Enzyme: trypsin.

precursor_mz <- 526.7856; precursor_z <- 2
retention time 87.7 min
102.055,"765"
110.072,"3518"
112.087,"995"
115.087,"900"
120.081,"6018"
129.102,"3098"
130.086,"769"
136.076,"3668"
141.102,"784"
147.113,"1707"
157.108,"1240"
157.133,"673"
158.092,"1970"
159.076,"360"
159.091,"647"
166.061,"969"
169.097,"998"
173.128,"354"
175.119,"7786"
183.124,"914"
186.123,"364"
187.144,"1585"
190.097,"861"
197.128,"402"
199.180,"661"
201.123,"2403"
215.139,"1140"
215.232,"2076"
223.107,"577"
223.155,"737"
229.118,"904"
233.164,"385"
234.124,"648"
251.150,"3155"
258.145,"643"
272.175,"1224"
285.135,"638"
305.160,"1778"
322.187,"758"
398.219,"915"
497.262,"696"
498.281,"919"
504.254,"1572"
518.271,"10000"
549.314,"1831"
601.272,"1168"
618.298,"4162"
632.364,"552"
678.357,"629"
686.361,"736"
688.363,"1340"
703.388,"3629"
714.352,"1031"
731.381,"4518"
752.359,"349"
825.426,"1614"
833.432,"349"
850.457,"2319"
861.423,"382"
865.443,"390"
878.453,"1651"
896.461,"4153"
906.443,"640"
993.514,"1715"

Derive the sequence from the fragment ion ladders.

The precursor is at m/z 526.7856, its charge is 2+, and its neutral mass is 1051.557 Da.

In the y series, reading runs from the C-terminus and begins at water plus a proton (19.018):
y1 175.119: +156.101 = R
y2 322.187: +147.068 = F
y4 549.314: +227.127 = a gap, perhaps A + R, or L/I + N, or Q + V
y5 678.357: +129.043 = E
y6 825.426: +147.069 = F
y7 896.461: +71.035 = A
Last y -> MH+ (whole peptide): 156.10 = R

Reading from the N-terminal end, the b series starts at a proton (1.007):
b? 504.254: +503.247 = residues not identified by this step
b? 618.298: +114.044 = N
b? 731.381: +113.083 = L/I
b? 878.453: +147.072 = F
Final b -> MH+ less water: 156.10 = R

The matching sequence is RAFENIFR, which has a calculated mass of 1051.556 Da. Telling L from I takes more than these masses.

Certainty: secure
Peak identities: y1 = 175.119 | y2 = 322.187 | y4 = 549.314 | y5 = 678.357 | y6 = 825.426 | y7 = 896.461 | b4 = 504.254 | b5 = 618.298 | b6 = 731.381 | b7 = 878.453 | y1-18 = 157.108 | y1-17 = 158.092 | y2-17 = 305.160 | b5-17 = 601.272 | b6-17 = 714.352 | b7-17 = 861.423 | a6 = 703.388 | a7 = 850.457 | p-17^2 = 518.271 | imm. E = 102.055 | imm. R-17 = 112.087 | imm. F = 120.081